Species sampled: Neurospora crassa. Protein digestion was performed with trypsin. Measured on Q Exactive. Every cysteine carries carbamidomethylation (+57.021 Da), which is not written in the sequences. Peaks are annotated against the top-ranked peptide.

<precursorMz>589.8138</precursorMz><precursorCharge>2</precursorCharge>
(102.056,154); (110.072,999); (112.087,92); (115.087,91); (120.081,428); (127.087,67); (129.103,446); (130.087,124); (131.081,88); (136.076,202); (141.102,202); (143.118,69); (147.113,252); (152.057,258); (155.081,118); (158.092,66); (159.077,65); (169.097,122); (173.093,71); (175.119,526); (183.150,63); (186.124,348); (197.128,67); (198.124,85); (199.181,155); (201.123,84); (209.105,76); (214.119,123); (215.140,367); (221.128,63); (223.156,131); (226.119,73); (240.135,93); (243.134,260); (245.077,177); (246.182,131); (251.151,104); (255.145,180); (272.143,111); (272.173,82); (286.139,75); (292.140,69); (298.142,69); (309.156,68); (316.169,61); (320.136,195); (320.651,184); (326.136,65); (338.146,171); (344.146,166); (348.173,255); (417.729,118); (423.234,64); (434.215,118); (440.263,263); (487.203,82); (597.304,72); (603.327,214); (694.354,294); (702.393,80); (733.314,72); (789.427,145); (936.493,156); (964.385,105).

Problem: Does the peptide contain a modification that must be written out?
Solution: No, none to report.

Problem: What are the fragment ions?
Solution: 102.056 Imm-E | 112.087 Imm-R-NH3 | 120.081 Imm-F | 136.076 Imm-Y | 158.092 y1-NH3 | 175.119 y1 | 215.140 a2 | 243.134 b2 | 255.145 y2-NH3 | 272.173 y2 | 423.234 y4-NH3 | 440.263 y4 | 603.327 y5 | 702.393 y6 | 789.427 y7 | 936.493 y8

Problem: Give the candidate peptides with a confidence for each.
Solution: LEFSVYPAPR
Certainty: 99%

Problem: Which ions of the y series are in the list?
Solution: y1, y2, y4, y5, y6, y7 and y8.

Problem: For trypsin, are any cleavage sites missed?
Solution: None present.

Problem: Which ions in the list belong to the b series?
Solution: b2.

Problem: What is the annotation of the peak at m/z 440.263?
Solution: Assignment for m/z 440.263: y4, i.e. the last 4 residues (PAPR), charge 1+.